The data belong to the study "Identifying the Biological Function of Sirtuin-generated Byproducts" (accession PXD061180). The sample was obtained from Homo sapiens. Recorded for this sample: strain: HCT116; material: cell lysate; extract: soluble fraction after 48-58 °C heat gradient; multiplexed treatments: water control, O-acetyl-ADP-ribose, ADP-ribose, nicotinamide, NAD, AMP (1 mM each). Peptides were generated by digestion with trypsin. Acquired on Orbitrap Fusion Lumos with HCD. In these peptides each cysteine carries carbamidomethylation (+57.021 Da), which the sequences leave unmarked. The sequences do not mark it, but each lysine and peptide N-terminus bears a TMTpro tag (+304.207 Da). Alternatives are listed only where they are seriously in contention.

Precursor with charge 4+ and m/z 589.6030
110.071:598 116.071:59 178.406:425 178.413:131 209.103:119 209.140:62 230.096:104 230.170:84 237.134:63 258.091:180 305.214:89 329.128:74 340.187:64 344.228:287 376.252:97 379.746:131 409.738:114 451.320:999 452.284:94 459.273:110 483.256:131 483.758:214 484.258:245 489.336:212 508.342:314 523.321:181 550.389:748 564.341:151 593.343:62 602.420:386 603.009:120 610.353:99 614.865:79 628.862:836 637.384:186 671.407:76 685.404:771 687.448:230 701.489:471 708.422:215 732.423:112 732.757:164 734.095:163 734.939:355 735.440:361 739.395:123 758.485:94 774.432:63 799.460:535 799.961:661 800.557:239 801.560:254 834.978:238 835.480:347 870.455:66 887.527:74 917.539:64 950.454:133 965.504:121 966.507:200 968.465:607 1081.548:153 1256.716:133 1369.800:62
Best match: VREEVPLELVEAHVK [secure]
Mods: only the fixed ones; Molecular formula: C94[13C]14H181N23[15N]4O30; Monoisotopic mass: 2354.3819 Da; Backbone bonds with an ion: 11 of 14; Protein: SWI/SNF complex subunit SMARCC1 (SMARCC1, Q92922); Organism: Homo sapiens; Stretches of unproven order: V1-E4
Ions assigned: immonium H = 110.07, int AH = 209.10, int HV-CO = 209.14, int HV = 237.13, intact tag = 305.21, int PLE = 340.19, y3 2+ = 344.23, y4 2+ = 379.75, b4 2+ = 409.74, y1 = 451.32, b5 2+ = 459.27, y2 = 550.39, b7 2+ = 564.34, y8 2+ = 614.87, b8 2+ = 628.86, y9 2+ = 671.41, b9 2+ = 685.40, y3 = 687.45, b10 2+ = 734.94, b10 2+ 13C = 735.44, y4 = 758.49, b11 2+ = 799.46, b11 2+ 13C = 799.96, b12 2+ = 834.98, b12 2+ 13C = 835.48, y5 = 887.53, b5 = 917.54, b8 = 1256.72, b9 = 1369.80
Likely also present: ALIVVPCAEGK, charge 3, m/z 589.02; its peaks: b2 = 489.34, y2 = 508.34, b3 = 602.42, y3 = 637.38, b4 = 701.49, y4 = 708.42, b5 = 800.56, y6 = 965.50